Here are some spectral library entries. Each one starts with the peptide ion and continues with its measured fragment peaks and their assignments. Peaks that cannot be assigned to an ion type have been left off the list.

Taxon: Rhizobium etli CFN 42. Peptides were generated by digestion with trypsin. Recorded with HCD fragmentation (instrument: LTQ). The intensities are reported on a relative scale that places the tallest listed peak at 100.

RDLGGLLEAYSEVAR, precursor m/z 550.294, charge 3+
(136.076,49) (imm(Y))
(175.119,43) (y1)
(246.156,9) (y2)
(345.225,18) (y3)
(362.690,13) (y6²⁺)
(363.220,6) (b7²⁺)
(427.742,7) (b8²⁺)
(474.269,21) (y4)
(499.263,23) (b5)
(561.300,73) (y5)
(584.352,20) (a6)
(612.348,100) (b6)
(697.435,13) (a7)
(724.366,72) (y6)
(725.433,51) (b7)
(795.402,50) (y7)
(854.476,46) (b8)
(906.427,8) (y8-H2O)
(924.445,40) (y8)
(925.512,34) (b9)
(1037.529,7) (y9)
Confidence: 0.99

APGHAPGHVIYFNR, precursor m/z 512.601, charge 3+
(110.072,13) (imm(H))
(136.076,2) (imm(Y))
(141.103,12) (a2)
(167.093,2) (GH-CO internal)
(169.098,7) (b2)
(175.120,11) (y1)
(185.165,5) (VI-CO internal)
(195.088,12) (GH internal)
(208.109,2) (b3-H2O)
(209.104,6) (HA internal)
(213.161,2) (VI internal)
(266.126,12) (GHA internal)
(272.136,3) (y2-NH3)
(289.163,3) (y2)
(292.141,9) (PGH internal)
(335.184,5) (a4)
(354.173,4) (b8-H2O²⁺)
(363.178,67) (b4)
(391.210,3) (PGHV internal)
(403.708,2) (b9-H2O²⁺)
(406.222,2) (a5)
(412.713,21) (b9²⁺)
(419.206,3) (y3-NH3)
(434.214,6) (b5)
(436.232,14) (y3)
(437.565,10) (y11³⁺)
(456.572,5) (y12³⁺)
(469.256,4) (b10²⁺)
(474.758,6) (y7²⁺)
(488.923,26) (y13³⁺)
(503.269,3) (y8²⁺)
(551.795,16) (y9²⁺)
(582.269,3) (y4-NH3)
(587.314,18) (y10²⁺)
(599.296,66) (y4)
(655.844,6) (y11²⁺)
(684.356,13) (y12²⁺)
(695.347,2) (y5-NH3)
(697.356,3) (a8)
(707.340,2) (b8-H2O)
(712.380,100) (y5)
(725.350,20) (b8)
(732.881,4) (y13²⁺)
(811.449,36) (y6)
(824.421,2) (b9)
(948.508,2) (y7)
(1005.531,4) (y8)
(1102.583,34) (y9)
(1173.621,6) (y10)
Confidence: 0.99

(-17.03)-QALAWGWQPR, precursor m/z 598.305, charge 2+
(157.134,3) (AL-CO internal)
(158.093,1) (y1-NH3)
(159.092,26) (imm(W))
(175.120,8) (y1)
(185.129,4) (AL internal)
(230.130,3) (AW-CO internal)
(244.109,2) (WG internal)
(255.146,5) (y2-NH3)
(258.125,5) (AW internal)
(268.166,10) (a3)
(272.173,20) (y2)
(296.161,34) (b3)
(315.147,1) (WQ internal)
(339.204,6) (a4)
(367.199,21) (b4)
(382.219,1) (y3-H2O)
(383.207,1) (y3-NH3)
(400.232,12) (y3)
(406.696,3) (y6-NH3²⁺)
(415.209,2) (y6²⁺)
(525.284,2) (a5)
(553.278,13) (b5)
(586.312,12) (y4)
(610.300,9) (b6)
(626.302,1) (y5-NH3)
(643.333,100) (y5)
(812.386,1) (y6-NH3)
(829.413,44) (y6)
(900.451,9) (y7)
Confidence: 0.99

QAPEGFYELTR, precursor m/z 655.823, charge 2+
(120.081,5) (imm(F))
(136.076,5) (imm(Y))
(158.093,4) (y1-NH3)
(172.108,21) (a2)
(175.119,20) (y1)
(182.093,20) (b2-H2O)
(183.077,4) (b2-NH3)
(200.103,14) (b2)
(276.166,4) (y2)
(280.130,4) (b3-NH3)
(284.125,13) (PEG internal)
(389.255,6) (y3)
(431.192,4) (PEGF internal)
(466.194,4) (b5-NH3)
(518.294,8) (y4)
(547.269,8) (y9-H2O²⁺)
(556.275,54) (y9²⁺)
(591.795,3) (y10²⁺)
(646.817,25) (precursor-H2O²⁺)
(681.358,24) (y5)
(828.427,11) (y6)
(867.437,6) (y7-H2O)
(885.448,55) (y7)
(996.478,5) (y8-H2O)
(1014.492,23) (y8)
(1111.543,100) (y9)
Confidence: 0.99

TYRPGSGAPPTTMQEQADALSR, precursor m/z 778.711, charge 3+
(175.120,28) (y1)
(258.109,5) (ADA internal)
(262.152,12) (y2)
(278.150,6) (PPT-H2O internal)
(296.162,5) (PPT internal)
(375.235,6) (y3)
(395.697,6) (b8²⁺)
(421.220,11) (b3)
(444.224,11) (b9²⁺)
(446.274,23) (y4)
(492.750,6) (b10²⁺)
(500.249,5) (y9-H2O²⁺)
(561.299,16) (y5)
(584.793,13) (b12-H2O²⁺)
(632.335,26) (y6)
(659.321,5) (b13²⁺)
(719.349,5) (b7)
(743.371,5) (y7-NH3)
(760.397,38) (y7)
(762.389,26) (a8)
(763.868,9) (y14-H2O²⁺)
(772.875,37) (y14²⁺)
(790.386,100) (b8)
(889.439,45) (y8)
(1000.471,13) (y9-NH3)
(1017.497,31) (y9)
(1085.541,13) (b11)
(1148.540,21) (y10)
(1168.579,9) (b12-H2O)
(1186.589,14) (b12)
(1249.589,11) (y11)
(1317.626,10) (b13)
(1350.632,6) (y12)
(1447.688,12) (y13)
Confidence: 0.99

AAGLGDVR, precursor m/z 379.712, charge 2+
(112.087,2) (imm(R-NH3))
(115.087,38) (a2)
(129.066,2) (AG internal)
(143.082,24) (b2)
(143.118,15) (GL-CO internal)
(158.093,6) (y1-NH3)
(171.113,4) (GL internal)
(175.119,27) (y1)
(200.103,16) (b3)
(242.150,1) (AGL internal)
(257.161,5) (y2-NH3)
(274.188,100) (y2)
(280.164,2) (y5²⁺)
(343.162,2) (GLGD internal)
(372.189,1) (y3-NH3)
(389.214,3) (y3)
(429.210,3) (y4-NH3)
(446.237,33) (y4)
(559.320,9) (y5)
(599.315,3) (y6-NH3)
(616.342,61) (y6)
(687.379,11) (y7)
Confidence: 0.99